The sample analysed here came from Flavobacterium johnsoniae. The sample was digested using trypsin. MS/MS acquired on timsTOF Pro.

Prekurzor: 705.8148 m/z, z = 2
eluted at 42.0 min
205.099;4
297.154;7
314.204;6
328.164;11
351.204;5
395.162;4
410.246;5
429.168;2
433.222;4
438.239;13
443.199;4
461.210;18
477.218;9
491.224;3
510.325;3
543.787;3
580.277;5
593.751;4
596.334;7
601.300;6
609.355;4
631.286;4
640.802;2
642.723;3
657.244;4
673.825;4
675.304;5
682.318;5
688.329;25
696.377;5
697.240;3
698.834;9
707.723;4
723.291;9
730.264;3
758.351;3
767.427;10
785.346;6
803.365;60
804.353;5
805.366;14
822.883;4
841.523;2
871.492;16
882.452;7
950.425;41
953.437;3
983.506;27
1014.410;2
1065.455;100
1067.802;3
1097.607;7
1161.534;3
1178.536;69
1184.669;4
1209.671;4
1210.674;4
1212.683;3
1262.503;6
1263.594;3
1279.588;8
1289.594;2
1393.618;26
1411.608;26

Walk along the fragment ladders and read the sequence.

Converting the precursor at m/z 705.8148 (2+) to neutral mass gives 1409.615 Da.

y series, C-terminal residue first, counted from water plus a proton (19.018):
y 351.204: +332.186 = an unassigned stretch
y 438.239: +87.035 = S
y 601.300: +163.061 = Y
y 688.329: +87.029 = S
y 803.365: +115.036 = D
y 950.425: +147.060 = F
y 1065.455: +115.030 = D
y 1178.536: +113.081 = L/I
y 1279.588: +101.052 = T
The whole peptide (MH+) lies 131.03 above the last y ion, matching M

b series from the N-terminal end, starting value H+ (1.007):
b 461.210: +460.203 = an unassigned stretch
b 723.291: +262.081 = possibly D + F, or D + M(+15.99), or M + M (order not shown)

Putting the steps together: MTLDFDSYS<gap 332.186>. This is not a full sequence. I and L are not distinguished.

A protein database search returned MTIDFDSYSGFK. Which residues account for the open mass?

332.186 = GFK (calculated 332.185)
Calculated mass 1409.617 Da; observed 1409.615 Da.

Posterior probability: 0.99
Matched peaks: a2 205.099 | b3-H2O 328.164 | y3 351.204 | y4 438.239 | b4-H2O 443.199 | b4 461.210 | y5 601.300 | y11-H2O++ 631.286 | y6 688.329 | b6 723.291 | y7-H2O 785.346 | y7 803.365 | y8 950.425 | y9 1065.455 | y10 1178.536 | y11 1279.588